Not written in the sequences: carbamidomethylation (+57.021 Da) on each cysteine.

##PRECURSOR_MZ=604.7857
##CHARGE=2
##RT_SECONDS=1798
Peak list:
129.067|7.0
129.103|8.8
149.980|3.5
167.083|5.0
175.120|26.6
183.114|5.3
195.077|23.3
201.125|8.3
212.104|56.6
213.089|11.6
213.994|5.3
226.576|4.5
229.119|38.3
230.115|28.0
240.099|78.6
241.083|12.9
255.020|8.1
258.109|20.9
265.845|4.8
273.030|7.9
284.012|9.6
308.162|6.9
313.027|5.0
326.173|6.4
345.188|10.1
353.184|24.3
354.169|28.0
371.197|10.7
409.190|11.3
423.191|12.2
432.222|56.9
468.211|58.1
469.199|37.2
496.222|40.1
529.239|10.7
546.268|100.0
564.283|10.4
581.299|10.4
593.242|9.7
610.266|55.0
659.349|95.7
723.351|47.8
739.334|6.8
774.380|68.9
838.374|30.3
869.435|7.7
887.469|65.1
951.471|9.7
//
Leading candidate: QELDLNSSM[Oxidation]R [99%]
Modifications: oxidation on M9
Formula: C47H81N15O20S
Error: +5.4 ppm
Explained intensity: 81%
From protein: Protein PALS1 (PALS1, Q8N3R9)
Observed mass: 1207.557 Da
Peak labels:
175.120	y1
409.190	y3
496.222	y4
610.266	y5
723.351	y6
838.374	y7
951.471	y8
258.109	b2
371.197	b3
345.188	y3-CH4SO
432.222	y4-CH4SO
546.268	y5-CH4SO
593.242	y5-NH3
659.349	y6-CH4SO
774.380	y7-CH4SO
887.469	y8-CH4SO
240.099	b2-H2O
241.083	b2-NH3
353.184	b3-H2O
354.169	b3-NH3
468.211	b4-H2O
469.199	b4-NH3
581.299	b5-H2O
230.115	a2
201.125	internal-LD-CO
229.119	internal-LD

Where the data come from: The sample was obtained from Homo sapiens. Digestion of the proteins employed trypsin. Fragmentation | HCD.